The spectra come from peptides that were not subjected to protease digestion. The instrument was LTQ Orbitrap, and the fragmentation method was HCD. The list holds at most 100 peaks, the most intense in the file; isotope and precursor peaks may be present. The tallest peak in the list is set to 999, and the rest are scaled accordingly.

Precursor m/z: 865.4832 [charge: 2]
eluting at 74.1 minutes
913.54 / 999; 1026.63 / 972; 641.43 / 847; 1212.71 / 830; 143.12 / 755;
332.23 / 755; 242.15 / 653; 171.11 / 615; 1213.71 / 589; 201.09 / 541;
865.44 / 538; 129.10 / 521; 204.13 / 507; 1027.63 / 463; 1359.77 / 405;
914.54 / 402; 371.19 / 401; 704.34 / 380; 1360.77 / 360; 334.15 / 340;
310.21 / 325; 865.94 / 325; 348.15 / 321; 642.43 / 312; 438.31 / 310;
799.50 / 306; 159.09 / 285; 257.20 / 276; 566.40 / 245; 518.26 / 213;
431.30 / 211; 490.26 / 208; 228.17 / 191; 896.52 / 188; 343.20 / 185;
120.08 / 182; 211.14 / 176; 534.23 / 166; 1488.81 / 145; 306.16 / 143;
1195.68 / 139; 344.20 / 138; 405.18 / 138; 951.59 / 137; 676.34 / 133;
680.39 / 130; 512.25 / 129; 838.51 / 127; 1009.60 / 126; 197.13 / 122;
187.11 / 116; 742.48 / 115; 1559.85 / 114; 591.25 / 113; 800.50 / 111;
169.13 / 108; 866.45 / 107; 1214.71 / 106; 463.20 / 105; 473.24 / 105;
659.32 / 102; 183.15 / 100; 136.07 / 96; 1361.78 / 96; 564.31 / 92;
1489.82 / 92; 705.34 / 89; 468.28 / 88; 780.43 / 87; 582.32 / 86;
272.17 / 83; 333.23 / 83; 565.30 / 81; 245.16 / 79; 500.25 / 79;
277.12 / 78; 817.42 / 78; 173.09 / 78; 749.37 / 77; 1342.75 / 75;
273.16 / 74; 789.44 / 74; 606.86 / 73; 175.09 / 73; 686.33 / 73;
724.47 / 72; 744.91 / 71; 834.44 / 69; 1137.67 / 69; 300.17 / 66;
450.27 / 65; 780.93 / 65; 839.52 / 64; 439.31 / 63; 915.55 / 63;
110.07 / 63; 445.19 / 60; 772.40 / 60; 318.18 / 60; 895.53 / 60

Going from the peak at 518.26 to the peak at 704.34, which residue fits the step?
The gap amounts to 186.08; the matching residue is tryptophan (W) at residue mass 186.08.

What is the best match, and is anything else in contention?
GIAEFWINGTPLVKKG 0.99

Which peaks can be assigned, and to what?
913.54 [y9], 1026.63 [y10], 641.43 [y6], 1212.71 [y11], 143.12 [a2], 332.23 [y3], 242.15 [b3], 171.11 [b2], 1213.71 [y11 13C], 201.09 [AE internal], 204.13 [y2], 1027.63 [y10 13C], 1359.77 [y12], 914.54 [y9 13C], 371.19 [b4], 704.34 [b6], 1360.77 [y12 13C], 334.15 [FW internal], 310.21 [PLV internal], 348.15 [AEF internal], 642.43 [y6 13C], 438.31 [PLVK internal], 799.50 [y8], 159.09 [imm(W)], 257.20 [KK internal], 566.40 [PLVKK internal], 518.26 [b5], 431.30 [y4], 490.26 [a5], 228.17 [VK internal], 896.52 [y9-17], 343.20 [a4], 120.08 [imm(F)], 211.14 [PL internal], 534.23 [AEFW internal], 1488.81 [y13], 306.16 [FW-28 internal], 1195.68 [y11-17], 676.34 [a6], 680.39 [y12(2+)], 1009.60 [y10-17], 187.11 [y2-17], 742.48 [y7], 1559.85 [y14], 800.50 [y8 13C], 1214.71 [y11 13C2], 463.20 [EFW internal], 183.15 [PL-28 internal], 1361.78 [y12 13C2], 1489.82 [y13 13C], 705.34 [b6 13C], 780.43 [y14(2+)], 272.17 [WI-28 internal], 333.23 [y3 13C], 500.25 [b5-18], 277.12 [EF internal], 817.42 [b7], 173.09 [AE-28 internal], 1342.75 [y12-17], 606.86 [y11(2+)], 686.33 [b6-18], 724.47 [y7-18], 744.91 [y13(2+)], 300.17 [WI internal], 780.93 [y14(2+) 13C], 439.31 [PLVK internal 13C], 915.55 [y9 13C2], 445.19 [EFW-18 internal], 895.53 [y9-18]

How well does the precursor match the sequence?
That is an error of -2.6 ppm, since the calculated m/z is 865.4854.

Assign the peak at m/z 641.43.
m/z 641.43 is y6: the last 6 residues (PLVKKG), charge 1+.

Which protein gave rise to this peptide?
Serum amyloid P-component (APCS, P02743), residues 122 to 137.

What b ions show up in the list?
b2, b3, b4, b5, b6 and b7.